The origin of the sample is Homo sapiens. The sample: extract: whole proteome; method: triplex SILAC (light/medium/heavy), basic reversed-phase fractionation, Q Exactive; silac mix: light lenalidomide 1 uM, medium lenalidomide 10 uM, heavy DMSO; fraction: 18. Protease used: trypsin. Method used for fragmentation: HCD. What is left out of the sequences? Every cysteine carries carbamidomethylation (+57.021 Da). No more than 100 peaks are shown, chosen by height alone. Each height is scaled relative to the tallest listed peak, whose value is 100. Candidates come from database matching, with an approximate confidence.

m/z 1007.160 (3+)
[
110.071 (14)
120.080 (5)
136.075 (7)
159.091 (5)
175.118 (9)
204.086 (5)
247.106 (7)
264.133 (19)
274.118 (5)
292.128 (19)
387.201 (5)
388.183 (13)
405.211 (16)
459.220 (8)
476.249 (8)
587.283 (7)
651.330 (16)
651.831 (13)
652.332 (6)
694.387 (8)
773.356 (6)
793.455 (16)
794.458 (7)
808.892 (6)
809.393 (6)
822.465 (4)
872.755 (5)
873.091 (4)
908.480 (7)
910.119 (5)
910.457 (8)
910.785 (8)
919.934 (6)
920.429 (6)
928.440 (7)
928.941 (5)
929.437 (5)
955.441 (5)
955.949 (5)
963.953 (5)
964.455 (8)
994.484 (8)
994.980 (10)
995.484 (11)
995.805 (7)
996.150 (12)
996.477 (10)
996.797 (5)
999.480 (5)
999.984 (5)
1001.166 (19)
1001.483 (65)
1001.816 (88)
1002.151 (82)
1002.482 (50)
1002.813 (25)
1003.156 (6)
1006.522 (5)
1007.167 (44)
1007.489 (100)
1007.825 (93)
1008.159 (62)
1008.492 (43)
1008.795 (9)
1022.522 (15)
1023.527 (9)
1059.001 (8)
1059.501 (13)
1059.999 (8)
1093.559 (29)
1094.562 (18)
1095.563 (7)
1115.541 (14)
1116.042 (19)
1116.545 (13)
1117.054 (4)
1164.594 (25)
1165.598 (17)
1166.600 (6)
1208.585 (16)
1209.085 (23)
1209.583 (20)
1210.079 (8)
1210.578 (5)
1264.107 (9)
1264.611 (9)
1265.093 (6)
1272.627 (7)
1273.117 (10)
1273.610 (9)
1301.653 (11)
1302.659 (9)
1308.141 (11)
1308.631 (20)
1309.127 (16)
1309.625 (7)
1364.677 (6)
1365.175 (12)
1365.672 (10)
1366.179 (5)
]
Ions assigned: H immonium 110.071, F immonium 120.080, Y immonium 136.075, W immonium 159.091, y1 175.118, a2 264.133, b2-H2O 274.118, b2 292.128, b3-H2O 387.201, b3-NH3 388.183, b3 405.211, b4-NH3 459.220, b4 476.249, b5-NH3 587.283, y12²⁺ 651.330, y12²⁺ isotope 651.831, y12²⁺ 2nd isotope 652.332, y6 694.387, b6-NH3 773.356, y7 793.455, y7 isotope 794.458, y14²⁺ 808.892, y14²⁺ isotope 809.393, y8 908.480, y23³⁺ 910.119, y23³⁺ isotope 910.457, y23³⁺ 2nd isotope 910.785, b14-NH3²⁺ 919.934, b14-NH3²⁺ isotope 920.429, b14²⁺ 928.440, b14²⁺ isotope 928.941, b14²⁺ 2nd isotope 929.437, b15-NH3²⁺ 955.441, b15-NH3²⁺ isotope 955.949, b15²⁺ 963.953, b15²⁺ isotope 964.455, y17²⁺ 994.484, y17²⁺ isotope 994.980, y17²⁺ 2nd isotope 995.484, b16²⁺ 999.480, b16²⁺ isotope 999.984, prec-H2O³⁺ 1001.166, prec-NH3³⁺ 1001.483, prec-NH3³⁺ isotope 1001.816, prec-NH3³⁺ 2nd isotope 1002.151, prec-NH3³⁺ 3rd isotope 1002.482, y9 1022.522, y9 isotope 1023.527, y18²⁺ 1059.001, y18²⁺ isotope 1059.501, y18²⁺ 2nd isotope 1059.999, y10 1093.559, y10 isotope 1094.562, y10 2nd isotope 1095.563, y19²⁺ 1115.541, y19²⁺ isotope 1116.042, y19²⁺ 2nd isotope 1116.545, y19²⁺ 3rd isotope 1117.054, y11 1164.594, y11 isotope 1165.598, y11 2nd isotope 1166.600, y20²⁺ 1208.585, y20²⁺ isotope 1209.085, y20²⁺ 2nd isotope 1209.583, y20²⁺ 3rd isotope 1210.079, y21-NH3²⁺ 1264.107, y21-NH3²⁺ isotope 1264.611, y21²⁺ 1272.627, y12 1301.653, y12 isotope 1302.659, y22²⁺ 1308.141, y23²⁺ 1364.677, y23²⁺ isotope 1365.175, y23²⁺ 2nd isotope 1365.672, y23²⁺ 3rd isotope 1366.179
Peptide candidates: {"QYLAQWLEKQDWEHAANDVSFATIR": 0.99}
Calculated monoisotopic mass: 3018.4624 Da
Matched intensity: 66%
Bond coverage: 16 of 24
Source protein: Signal transducer and activator of transcription 1-alpha/beta (STAT1, P42224)
Protein positions: 32-56
Species: Homo sapiens
Measured neutral mass: 3018.458 Da